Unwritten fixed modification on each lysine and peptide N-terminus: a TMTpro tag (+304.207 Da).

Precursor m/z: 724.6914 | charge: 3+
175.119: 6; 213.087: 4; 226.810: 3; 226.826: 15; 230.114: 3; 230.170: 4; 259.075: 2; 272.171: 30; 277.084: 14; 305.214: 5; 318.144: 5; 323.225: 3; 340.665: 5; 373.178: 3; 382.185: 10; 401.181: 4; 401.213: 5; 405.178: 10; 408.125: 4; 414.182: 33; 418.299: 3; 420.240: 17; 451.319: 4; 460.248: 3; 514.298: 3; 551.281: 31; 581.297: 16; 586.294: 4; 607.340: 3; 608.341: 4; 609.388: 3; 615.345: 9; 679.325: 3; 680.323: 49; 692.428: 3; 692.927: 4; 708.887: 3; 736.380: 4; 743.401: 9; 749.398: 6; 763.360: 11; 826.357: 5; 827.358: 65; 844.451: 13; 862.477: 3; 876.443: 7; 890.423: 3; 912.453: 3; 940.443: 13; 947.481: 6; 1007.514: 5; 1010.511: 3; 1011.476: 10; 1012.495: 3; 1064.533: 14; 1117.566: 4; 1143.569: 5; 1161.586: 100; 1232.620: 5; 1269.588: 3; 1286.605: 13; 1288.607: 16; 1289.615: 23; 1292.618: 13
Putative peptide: DMEM[+15.9949]LAPGYTQTLEPR
Chance of being right: 99%
Modified residues: oxidation on M4
Formula: C87[13C]7H151N21[15N]2O31S2
Calculated monoisotopic mass: 2171.0563 Da
Precursor error: -1.8 ppm
Matched intensity: 66%
Cleavages seen: 15 of 15
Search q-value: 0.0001
Assignments:
175.119 y1
230.114 internal TQ
259.075 internal EM[+15.9949]-H2O
272.171 y2
277.084 internal EM[+15.9949]
305.214 intact tag
318.144 internal PGY
401.213 y3
408.125 internal MEM[+15.9949]
420.240 b1
514.298 y4
551.281 b2
581.297 y10^2
615.345 y5
680.323 b3
743.401 y6
763.360 b4-CH4SO
827.358 b4
844.451 y7
876.443 b5-CH4SO
940.443 b5
947.481 b6-CH4SO
1007.514 y8
1011.476 b6
1064.533 y9
1143.569 y10-H2O
1161.586 y10
1232.620 y11

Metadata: The protease here was trypsin. The instrument was Orbitrap Fusion Lumos.